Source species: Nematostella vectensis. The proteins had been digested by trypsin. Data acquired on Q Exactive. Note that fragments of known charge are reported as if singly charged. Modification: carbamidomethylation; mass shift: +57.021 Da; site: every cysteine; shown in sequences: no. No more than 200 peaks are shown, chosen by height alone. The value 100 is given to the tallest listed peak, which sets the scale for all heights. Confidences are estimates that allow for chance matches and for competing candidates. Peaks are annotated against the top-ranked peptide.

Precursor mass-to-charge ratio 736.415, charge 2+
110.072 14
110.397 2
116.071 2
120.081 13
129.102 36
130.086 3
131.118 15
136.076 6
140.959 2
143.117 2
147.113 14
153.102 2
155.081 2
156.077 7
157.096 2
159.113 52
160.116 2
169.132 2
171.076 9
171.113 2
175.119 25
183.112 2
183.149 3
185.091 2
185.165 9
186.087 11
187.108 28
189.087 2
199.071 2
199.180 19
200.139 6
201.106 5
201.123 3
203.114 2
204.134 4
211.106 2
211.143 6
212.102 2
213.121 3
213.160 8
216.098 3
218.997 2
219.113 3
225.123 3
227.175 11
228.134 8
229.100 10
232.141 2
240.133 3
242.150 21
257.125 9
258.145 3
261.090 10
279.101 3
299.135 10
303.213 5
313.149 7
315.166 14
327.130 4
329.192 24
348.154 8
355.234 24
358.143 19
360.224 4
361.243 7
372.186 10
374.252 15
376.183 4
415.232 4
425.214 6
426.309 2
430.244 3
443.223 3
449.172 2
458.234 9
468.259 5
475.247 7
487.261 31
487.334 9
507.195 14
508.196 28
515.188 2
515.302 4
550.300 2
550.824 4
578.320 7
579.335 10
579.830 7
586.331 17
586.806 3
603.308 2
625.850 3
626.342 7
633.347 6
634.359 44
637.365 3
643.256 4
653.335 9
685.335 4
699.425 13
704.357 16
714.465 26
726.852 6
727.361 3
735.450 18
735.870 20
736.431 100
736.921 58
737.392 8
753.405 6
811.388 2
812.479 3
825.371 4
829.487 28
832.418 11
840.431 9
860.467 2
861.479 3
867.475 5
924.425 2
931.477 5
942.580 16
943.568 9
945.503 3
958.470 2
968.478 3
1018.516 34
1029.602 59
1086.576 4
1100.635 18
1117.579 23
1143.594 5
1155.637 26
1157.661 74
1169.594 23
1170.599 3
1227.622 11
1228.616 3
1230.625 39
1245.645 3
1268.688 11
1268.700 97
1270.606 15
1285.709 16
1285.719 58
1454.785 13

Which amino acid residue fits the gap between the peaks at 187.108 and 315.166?
Subtraction gives 128.058, which matches the residue mass of glutamine (Q) (128.059).

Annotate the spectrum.
y1+ +R (175.12), y2+ +K (303.21), y3+ +A (374.25), y4+ +L (487.33), y6+ +NI (714.47), y7+ +D (829.49), y8+ +L (942.58), y9+ +S (1029.60), y9++ (515.30), y10+ +A (1100.64), y10++ (550.82), y11+ +G (1157.66), y11++ (579.34), y12+ +Q (1285.72), b2+ +SV (187.11), b3+ +Q (315.17), b4+ +G (372.19), b5+ +A (443.22), y12-NH3+ (1268.70), y12-H2O++ (634.36), b5-H2O+ (425.21), b10-NH3+ (968.48), a2+ (159.11), a5+ (415.23), internal SL-H2O (183.11), internal QG (186.09), internal IL-CO (199.18), internal AK (200.14), internal SL (201.12), internal GAS (216.10), internal IL (227.18), internal VQ (228.13), internal QGA (257.13), internal ILAK (426.31), a2+ isotope (160.12)

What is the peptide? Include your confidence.
SVQGASLDNILAKR [very high, 99%]

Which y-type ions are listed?
y1, y2, y3, y4, y6, y7, y8, y9, y10, y11 and y12.

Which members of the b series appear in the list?
b2, b3, b4 and b5.

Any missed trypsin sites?
Count: 1. Location: after K13.

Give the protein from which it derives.
Large ribosomal subunit protein eL24 (NEMVEDRAFT_v1g247521, A7SUQ5), residues 81 to 94; number of other genes with the same peptide: 6.